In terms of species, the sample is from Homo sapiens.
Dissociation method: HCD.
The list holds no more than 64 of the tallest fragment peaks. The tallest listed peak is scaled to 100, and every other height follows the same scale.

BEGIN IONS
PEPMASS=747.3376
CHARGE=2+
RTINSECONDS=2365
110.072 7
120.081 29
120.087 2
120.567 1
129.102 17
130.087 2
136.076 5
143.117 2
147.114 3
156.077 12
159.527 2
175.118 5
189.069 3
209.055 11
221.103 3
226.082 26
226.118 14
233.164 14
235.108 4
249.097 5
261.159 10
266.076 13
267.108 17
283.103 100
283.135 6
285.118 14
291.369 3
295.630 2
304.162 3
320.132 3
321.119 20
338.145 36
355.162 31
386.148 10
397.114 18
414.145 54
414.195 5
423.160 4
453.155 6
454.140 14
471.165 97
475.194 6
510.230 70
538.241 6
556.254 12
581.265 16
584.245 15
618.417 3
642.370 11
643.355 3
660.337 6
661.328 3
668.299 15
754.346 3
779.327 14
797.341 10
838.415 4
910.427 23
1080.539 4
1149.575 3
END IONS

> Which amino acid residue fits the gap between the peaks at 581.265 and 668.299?
A residue mass of 87.032, that of serine (S), matches the observed gap of 87.034.

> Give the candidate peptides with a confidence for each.
[-17.0265]-QNGMGIIESAPQEH 99%

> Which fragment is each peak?
| m/z | ion |
|---|---|
| 156.077 | y1 |
| 285.118 | y2 |
| 510.230 | y4 |
| 581.265 | y5 |
| 668.299 | y6 |
| 797.341 | y7 |
| 910.427 | y8 |
| 1080.539 | y10 |
| 226.082 | b2 |
| 283.103 | b3 |
| 414.145 | b4 |
| 471.165 | b5 |
| 584.245 | b6 |
| 267.108 | y2-H2O |
| 779.327 | y7-H2O |
| 209.055 | b2-NH3 |
| 266.076 | b3-NH3 |
| 397.114 | b4-NH3 |
| 453.155 | b5-H2O |
| 454.140 | b5-NH3 |
| 386.148 | a4 |
| 556.254 | a6 |
| 189.069 | internal GM |
| 226.118 | internal PQ |
| 355.162 | internal PQE |
| 110.072 | Imm-H |

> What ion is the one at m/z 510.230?
m/z 510.230: y4, the last 4 residues (PQEH), charge 1+.

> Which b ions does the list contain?
b2, b3, b4, b5 and b6.

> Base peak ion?
The ion b3 gives the peak at m/z 283.103; it corresponds to the first 3 residues (QNG), charge 1+.

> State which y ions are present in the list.
y1, y2, y4, y5, y6, y7, y8 and y10.